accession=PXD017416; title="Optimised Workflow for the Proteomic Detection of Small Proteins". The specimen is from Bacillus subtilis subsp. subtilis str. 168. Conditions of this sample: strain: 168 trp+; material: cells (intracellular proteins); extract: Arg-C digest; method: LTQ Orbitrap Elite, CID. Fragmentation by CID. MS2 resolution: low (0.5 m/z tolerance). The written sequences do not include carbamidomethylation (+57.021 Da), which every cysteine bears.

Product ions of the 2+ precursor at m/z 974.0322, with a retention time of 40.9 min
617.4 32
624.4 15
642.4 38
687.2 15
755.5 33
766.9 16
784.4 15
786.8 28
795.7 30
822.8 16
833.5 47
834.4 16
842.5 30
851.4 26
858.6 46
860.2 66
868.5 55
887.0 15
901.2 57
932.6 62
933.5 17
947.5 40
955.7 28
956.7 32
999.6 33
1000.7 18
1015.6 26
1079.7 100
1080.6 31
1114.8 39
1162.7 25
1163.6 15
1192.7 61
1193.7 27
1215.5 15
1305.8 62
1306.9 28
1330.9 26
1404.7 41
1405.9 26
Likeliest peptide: LDEGKVLLFVTDNEKVK
Probability: 0.90
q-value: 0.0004 | Neutral mass: 1946.050 Da | Order not fixed by the main ion series: L1-D2, G4-K5, T11-D12, N13-V16
Ion assignments: 617.4 y5, 833.5 y7, 932.6 y8, 1079.7 y9, 1192.7 y10, 1305.8 y11, 1404.7 y12, 795.7 y14++, 860.2 y15++, 642.4 b6, 755.5 b7, 868.5 b8, 1015.6 b9, 1114.8 b10, 1330.9 b12, 901.2 b16++, 624.4 b6-H2O, 834.4 y7 iso1, 933.5 y8 iso1, 1080.6 y9 iso1, 1193.7 y10 iso1, 1306.9 y11 iso1, 1405.9 y12 iso1